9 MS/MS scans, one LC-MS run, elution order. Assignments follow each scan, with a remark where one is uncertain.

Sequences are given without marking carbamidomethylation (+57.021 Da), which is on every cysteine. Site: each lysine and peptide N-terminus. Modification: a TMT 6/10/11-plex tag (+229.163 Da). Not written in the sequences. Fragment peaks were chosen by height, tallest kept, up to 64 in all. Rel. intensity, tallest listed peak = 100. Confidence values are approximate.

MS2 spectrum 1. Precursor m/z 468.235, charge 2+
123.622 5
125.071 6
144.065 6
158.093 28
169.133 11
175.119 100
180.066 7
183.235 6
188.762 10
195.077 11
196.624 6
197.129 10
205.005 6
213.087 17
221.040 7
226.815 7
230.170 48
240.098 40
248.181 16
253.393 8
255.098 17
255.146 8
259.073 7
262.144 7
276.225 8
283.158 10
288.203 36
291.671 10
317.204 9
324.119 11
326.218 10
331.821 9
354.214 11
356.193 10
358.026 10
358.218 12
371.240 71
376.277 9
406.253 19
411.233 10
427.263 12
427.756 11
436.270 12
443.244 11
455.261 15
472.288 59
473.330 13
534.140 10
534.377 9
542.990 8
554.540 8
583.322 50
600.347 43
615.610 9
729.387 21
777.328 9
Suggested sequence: no confident match
Measured neutral mass: 934.455 Da

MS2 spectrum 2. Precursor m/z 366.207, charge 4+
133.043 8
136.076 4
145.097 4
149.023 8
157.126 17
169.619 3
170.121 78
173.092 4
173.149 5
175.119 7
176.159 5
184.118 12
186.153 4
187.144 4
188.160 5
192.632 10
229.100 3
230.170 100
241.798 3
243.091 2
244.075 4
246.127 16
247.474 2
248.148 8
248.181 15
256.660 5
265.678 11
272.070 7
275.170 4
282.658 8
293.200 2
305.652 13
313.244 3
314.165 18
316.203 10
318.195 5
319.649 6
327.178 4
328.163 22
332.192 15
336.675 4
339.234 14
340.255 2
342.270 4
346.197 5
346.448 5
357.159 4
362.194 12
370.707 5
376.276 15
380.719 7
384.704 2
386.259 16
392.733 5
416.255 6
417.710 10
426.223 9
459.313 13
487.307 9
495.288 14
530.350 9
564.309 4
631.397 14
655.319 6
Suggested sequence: no peptide assigned
Measured neutral mass: 1460.799 Da

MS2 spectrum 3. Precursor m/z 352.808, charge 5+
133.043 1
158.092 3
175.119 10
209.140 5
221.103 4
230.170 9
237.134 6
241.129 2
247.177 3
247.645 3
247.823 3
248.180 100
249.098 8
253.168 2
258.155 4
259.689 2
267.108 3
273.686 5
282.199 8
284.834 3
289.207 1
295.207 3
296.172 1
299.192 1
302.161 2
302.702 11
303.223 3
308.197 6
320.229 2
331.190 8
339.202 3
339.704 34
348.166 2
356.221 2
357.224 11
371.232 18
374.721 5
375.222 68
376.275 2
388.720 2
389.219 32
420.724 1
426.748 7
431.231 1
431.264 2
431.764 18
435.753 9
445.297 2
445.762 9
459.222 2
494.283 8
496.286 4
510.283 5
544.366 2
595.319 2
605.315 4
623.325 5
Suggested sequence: unassigned
Measured neutral mass: 1759.004 Da

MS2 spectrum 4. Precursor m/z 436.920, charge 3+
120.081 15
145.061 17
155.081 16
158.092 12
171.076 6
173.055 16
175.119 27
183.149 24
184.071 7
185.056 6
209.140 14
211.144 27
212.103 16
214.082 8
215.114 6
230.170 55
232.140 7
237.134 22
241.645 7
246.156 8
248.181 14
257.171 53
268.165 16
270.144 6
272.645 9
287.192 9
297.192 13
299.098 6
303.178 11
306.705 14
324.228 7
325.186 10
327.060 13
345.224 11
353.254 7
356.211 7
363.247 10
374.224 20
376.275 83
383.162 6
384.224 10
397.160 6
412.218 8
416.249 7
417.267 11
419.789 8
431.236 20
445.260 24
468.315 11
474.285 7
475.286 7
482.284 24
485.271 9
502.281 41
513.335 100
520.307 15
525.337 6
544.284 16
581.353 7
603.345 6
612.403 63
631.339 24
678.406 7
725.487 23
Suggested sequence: WSQPVHVAR (0.80); alternatively other (0.20)
Measured neutral mass: 1307.738 Da
Interpreted peaks:
mz,ion
230.170,whole tag
175.119,y1
631.339,b3
482.284,y4
158.092,y1-NH3
345.224,y3
485.271,b2-H2O
246.156,y2
416.249,b1
241.645,y4++
475.286,a2
581.353,y5
678.406,y6
603.345,a3

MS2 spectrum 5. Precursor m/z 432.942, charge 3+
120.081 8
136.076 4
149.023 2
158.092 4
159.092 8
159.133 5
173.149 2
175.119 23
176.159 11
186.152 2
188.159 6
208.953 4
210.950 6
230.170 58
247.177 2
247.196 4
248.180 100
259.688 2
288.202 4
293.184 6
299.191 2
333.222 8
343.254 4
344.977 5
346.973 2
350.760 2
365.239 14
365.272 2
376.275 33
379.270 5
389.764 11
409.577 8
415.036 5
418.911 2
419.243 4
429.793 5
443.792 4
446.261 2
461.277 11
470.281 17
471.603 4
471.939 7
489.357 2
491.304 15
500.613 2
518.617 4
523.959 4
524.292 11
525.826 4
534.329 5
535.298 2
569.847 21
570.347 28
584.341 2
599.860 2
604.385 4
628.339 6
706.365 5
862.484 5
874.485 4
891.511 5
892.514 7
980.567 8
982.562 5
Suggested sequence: not identified
Measured neutral mass: 1295.804 Da

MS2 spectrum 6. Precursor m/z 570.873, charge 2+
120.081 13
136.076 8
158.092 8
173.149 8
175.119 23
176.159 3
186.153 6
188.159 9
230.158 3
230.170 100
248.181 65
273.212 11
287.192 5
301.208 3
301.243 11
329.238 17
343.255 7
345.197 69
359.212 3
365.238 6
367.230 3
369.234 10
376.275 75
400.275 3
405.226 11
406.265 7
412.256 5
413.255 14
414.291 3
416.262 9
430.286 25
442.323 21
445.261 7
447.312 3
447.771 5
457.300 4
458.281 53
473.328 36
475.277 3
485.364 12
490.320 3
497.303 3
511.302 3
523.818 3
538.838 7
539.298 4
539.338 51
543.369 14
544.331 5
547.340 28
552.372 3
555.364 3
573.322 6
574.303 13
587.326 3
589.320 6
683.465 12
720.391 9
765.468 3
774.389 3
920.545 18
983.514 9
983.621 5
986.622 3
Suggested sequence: no confident match
Measured neutral mass: 1139.731 Da

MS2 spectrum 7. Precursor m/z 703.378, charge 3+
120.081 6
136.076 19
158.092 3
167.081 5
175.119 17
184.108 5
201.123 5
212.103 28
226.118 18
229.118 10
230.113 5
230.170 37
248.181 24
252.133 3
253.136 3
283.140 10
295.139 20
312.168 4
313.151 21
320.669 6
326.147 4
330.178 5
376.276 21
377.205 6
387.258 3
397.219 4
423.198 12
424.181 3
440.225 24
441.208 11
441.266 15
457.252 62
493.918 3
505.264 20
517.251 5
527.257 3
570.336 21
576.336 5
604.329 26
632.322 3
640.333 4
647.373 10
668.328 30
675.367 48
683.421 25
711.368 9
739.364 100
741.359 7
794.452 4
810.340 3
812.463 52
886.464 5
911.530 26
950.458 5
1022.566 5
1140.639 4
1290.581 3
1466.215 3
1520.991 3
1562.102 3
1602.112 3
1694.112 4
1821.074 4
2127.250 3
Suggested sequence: unidentified
Measured neutral mass: 2107.112 Da

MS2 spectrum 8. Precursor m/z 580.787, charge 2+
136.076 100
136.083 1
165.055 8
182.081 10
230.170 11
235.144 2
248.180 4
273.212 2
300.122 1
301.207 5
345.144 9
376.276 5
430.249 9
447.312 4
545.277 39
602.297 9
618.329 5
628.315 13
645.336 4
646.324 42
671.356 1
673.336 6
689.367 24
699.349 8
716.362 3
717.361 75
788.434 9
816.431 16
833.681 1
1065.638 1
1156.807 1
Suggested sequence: no confident match
Measured neutral mass: 1159.559 Da

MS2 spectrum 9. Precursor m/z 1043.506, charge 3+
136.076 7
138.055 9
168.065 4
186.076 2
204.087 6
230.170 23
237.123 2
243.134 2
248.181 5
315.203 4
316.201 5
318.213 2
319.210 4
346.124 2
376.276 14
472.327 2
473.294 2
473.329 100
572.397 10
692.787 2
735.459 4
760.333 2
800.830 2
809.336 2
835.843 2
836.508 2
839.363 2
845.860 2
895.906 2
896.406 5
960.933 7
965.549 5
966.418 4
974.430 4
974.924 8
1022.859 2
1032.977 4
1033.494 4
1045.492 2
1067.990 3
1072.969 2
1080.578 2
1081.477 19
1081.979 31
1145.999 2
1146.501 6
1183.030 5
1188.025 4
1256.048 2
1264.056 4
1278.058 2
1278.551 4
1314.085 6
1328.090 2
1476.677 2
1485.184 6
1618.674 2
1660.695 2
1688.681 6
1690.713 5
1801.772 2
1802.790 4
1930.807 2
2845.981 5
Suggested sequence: not identified
Measured neutral mass: 3127.496 Da

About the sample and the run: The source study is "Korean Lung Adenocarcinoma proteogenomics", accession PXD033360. The biological source of the sample is Homo sapiens. Proteogenomic study of lung adenocarcinoma in never-smokers lacking EGFR and ALK alterations, integrating genome, transcriptome and TMT-based proteome and phosphoproteome of tumors and adjacent normal tissue. Tumors were classified into proliferation, immune, angiogenesis and metabolism subgroups with distinct outcomes. Each run is one high-pH fraction of a TMT 10-plex set mixing several patients' samples. Sample details: material: lung tissue; clinical group: never-smoker lung adenocarcinoma without EGFR or ALK alteration; extract: tryptic peptides, high-pH reversed-phase fraction, global proteome; fraction: 6. Proteins were subjected to digestion with trypsin. The instrument in this experiment was Q Exactive; ions were fragmented by HCD.